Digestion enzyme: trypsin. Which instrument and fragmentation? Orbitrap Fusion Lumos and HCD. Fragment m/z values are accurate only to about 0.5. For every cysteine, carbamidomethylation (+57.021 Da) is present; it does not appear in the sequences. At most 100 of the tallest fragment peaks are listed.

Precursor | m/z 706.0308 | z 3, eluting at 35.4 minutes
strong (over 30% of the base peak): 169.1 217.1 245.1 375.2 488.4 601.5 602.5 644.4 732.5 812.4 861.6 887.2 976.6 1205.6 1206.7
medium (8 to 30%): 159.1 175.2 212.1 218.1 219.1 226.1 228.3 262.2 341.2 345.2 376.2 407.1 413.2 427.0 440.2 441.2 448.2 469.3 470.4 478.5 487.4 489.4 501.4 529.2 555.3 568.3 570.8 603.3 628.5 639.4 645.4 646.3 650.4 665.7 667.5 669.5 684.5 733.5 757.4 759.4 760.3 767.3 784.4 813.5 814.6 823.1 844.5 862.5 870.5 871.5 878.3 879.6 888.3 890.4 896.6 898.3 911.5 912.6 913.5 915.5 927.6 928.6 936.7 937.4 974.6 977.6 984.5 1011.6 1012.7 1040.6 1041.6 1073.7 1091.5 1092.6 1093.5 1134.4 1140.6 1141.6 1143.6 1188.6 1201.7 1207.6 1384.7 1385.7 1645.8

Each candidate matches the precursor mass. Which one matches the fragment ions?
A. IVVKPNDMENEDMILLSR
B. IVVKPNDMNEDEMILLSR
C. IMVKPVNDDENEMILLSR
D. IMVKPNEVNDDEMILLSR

Option D. Count the b and y ions that match: 16 for A, 19 for B, 20 for C and 25 for D.

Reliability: confident, 99%
Fragment annotation: y1 175.2, a2 217.1, b2 245.1, y2 262.2, y3 375.2, y3 isotope 376.2, y4 488.4, y4 isotope 489.4, b10 2+ 570.8, y5 601.5, y5 isotope 602.5, b11 2+ 628.5, y6 732.5, y6 isotope 733.5, b7 812.4, b7 isotope 813.5, y14 2+ 823.1, y7-NH3 844.5, y7 861.6, y7 isotope 862.5, y15 2+ 887.2, b8 911.5, y16 2+ 936.7, y8 976.6, y8 isotope 977.6, y9 1091.5, y9 isotope 1092.6, b10 1140.6, b10 isotope 1141.6, y10-NH3 1188.6, y10 1205.6, y10 isotope 1206.7, b12 1384.7, b12 isotope 1385.7